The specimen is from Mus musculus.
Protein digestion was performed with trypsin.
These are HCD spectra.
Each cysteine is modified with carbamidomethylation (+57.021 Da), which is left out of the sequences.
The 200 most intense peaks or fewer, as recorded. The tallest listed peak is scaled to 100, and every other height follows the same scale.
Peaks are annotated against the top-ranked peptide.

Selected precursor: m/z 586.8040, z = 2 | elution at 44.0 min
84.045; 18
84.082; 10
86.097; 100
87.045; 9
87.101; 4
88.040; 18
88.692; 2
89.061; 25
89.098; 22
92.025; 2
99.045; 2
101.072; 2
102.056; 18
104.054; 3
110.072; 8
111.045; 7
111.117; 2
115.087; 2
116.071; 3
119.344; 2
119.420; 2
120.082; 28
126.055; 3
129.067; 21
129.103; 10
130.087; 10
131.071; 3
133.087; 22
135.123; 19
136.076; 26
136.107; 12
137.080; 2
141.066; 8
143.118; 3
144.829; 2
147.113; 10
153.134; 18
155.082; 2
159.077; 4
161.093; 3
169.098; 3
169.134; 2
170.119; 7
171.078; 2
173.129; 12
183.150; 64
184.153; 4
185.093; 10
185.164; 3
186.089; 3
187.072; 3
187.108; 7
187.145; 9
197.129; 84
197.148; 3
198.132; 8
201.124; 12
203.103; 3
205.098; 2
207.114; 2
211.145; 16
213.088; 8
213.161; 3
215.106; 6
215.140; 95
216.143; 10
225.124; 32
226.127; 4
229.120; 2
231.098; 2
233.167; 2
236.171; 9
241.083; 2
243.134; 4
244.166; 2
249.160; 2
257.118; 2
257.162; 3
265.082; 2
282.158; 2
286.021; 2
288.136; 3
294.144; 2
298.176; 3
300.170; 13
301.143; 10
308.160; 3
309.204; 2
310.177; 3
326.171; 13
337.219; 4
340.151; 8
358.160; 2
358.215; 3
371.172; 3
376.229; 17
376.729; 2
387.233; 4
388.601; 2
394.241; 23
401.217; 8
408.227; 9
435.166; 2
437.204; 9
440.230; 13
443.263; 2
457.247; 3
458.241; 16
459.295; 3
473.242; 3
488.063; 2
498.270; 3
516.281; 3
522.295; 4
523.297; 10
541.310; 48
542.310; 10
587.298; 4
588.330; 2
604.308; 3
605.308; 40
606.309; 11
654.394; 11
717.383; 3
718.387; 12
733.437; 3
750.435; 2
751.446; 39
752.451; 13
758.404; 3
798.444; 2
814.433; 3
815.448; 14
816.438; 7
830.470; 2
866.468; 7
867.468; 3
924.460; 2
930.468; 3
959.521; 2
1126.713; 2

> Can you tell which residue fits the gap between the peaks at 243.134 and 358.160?
The gap equals 115.026 and corresponds to aspartate (D), which has a residue mass of 115.027.

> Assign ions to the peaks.
imm. E-H2O	84.05
imm. L/I	86.10
imm. L/I isotope	87.10
imm. D	88.04
a1	102.06
imm. M	104.05
imm. F	120.08
y1-H2O	135.12
y1-NH3	136.11
y1	153.13
a2	215.14
a2 isotope	216.14
b2-H2O	225.12
b2-H2O isotope	226.13
y2-CH4SO	236.17
b2	243.13
y2-H2O	282.16
y2	300.17
internal IDP	326.17
y3-CH4SO	337.22
b3-H2O	340.15
b3	358.16
internal PIF	358.22
y7-CH4SO 2+	376.23
y7-CH4SO 2+ isotope	376.73
y4-CH4SO	394.24
y3	401.22
y7 2+	408.23
b4-H2O	437.20
y4-H2O	440.23
y4	458.24
internal DPIF	473.24
internal PIFGT	516.28
y5-CH4SO	541.31
y5-CH4SO isotope	542.31
y5	605.31
y5 isotope	606.31
y6-CH4SO	654.39
y6	718.39
y7-CH4SO	751.45
y7-CH4SO isotope	752.45
y7	815.45
y8	930.47

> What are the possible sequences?
EIDPIFGTM(+15.99)K(+6.02) [99%]